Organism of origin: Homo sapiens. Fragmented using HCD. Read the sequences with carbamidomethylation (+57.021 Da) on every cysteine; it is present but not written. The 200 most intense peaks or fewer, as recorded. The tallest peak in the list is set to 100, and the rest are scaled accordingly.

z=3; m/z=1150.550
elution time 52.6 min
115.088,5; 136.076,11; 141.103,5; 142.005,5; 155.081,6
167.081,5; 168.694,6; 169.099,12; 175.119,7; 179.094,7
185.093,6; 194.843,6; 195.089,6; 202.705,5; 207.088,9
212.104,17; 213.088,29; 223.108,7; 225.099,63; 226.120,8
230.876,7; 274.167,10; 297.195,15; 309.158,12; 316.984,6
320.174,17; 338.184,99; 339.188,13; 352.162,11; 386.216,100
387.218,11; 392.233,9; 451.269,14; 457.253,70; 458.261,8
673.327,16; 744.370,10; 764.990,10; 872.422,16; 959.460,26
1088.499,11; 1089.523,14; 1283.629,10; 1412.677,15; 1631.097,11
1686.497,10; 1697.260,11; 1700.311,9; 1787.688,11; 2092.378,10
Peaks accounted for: 141.103: int PA-CO; 155.081: int PG; 169.099: int PA; 175.119: y1; 207.088: b2-H2O; 212.104: int PN; 225.099: b2; 226.120: int PAG; 309.158: int PPN; 320.174: b3-H2O; 338.184: b3; 339.188: b3 iso1; 386.216: y4; 387.218: y4 iso1; 451.269: b4; 457.253: y5; 673.327: y7; 744.370: y8; 872.422: y10; 959.460: y11; 1088.499: y12; 1412.677: y16
Putative peptide: SHLLPPNSFEGAEEEAVQTPAGVESGAASEAPGGR at M+1
Conf.: highly likely
Modifications: none
Molecular formula: C146H226N42O55
Calculated mass: 3447.6179 Da
Protein match: LBH domain-containing protein 1 (LBHD1, Q9BQE6)
Neutral mass: 3448.628 Da (M+1 peak)
Stretches of unproven order: S1-H2, P5-T19, P20-V23, G26-A27, S29-E30, P32-G34